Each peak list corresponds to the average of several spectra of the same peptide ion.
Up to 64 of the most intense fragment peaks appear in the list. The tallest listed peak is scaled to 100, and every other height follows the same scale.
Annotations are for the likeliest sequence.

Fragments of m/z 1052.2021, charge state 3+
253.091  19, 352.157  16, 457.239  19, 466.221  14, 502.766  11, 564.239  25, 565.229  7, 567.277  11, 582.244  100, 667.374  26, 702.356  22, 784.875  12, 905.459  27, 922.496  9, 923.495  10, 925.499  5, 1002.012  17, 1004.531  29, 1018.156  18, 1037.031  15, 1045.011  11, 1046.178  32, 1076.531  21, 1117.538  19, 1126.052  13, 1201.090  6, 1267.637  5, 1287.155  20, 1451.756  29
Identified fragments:
- 457.24: y3 +FYK
- 667.37: y5 +PI
- 922.50: y8 +PAS
- 702.36: y12(2+)
- 1287.16: y22(2+)
- 1451.76: y25(2+) +VTE
- 253.09: b2 +HD
- 352.16: b3 +V
- 582.24: b5 +TE
- 905.46: b8 +PLL
- 1004.53: b9 +V
- 502.77: b9(2+)
- 567.28: b10(2+) +E
- 1037.03: b18(2+)
- 1201.09: b21(2+) +C[Carbamidomethyl]PA
- 564.24: b5-H2O
- 1046.18: precursor-H2O(3+)
- 923.50: y8 13C
Leading candidate: HDVTEPLLVEVDQIYHLAC[Carbamidomethyl]PASPIFYK
Assignment confidence: 0.90
PTMs: carbamidomethylation on C19
Calculated mass: 3153.5845 Da
Explained intensity: 75%
Cleavages seen: 12 of 26
Order not shown by the fragments: H1-D2, T4-E5, P6-L8, V11-Y15, H16-A18, P20-A21, P23-I24, F25-K27

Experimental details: The biological source of the sample is Zea mays. The fragments were produced by CID.